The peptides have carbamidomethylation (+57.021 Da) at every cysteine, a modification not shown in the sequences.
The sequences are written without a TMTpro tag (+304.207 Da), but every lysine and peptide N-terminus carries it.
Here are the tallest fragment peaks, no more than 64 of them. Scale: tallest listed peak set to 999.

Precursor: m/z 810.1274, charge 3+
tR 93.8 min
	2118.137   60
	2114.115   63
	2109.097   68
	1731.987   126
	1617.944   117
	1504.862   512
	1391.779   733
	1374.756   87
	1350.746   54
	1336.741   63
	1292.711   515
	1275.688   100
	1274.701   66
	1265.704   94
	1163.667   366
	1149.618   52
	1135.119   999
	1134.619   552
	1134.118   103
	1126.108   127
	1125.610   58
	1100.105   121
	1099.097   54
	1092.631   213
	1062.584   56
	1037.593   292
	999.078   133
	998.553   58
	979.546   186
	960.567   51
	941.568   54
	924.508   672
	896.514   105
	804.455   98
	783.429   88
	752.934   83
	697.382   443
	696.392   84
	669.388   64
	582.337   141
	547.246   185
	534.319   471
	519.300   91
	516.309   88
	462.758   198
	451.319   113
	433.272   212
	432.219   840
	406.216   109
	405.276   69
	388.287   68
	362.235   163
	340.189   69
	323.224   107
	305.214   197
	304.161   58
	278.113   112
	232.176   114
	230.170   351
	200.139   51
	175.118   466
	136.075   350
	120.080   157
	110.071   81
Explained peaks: none
ID: no peptide assigned
Neutral mass: 2427.360 Da

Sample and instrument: The origin of the sample is Homo sapiens. Proteolysis: trypsin. Fragmentation: HCD; instrument: Orbitrap Exploris 480.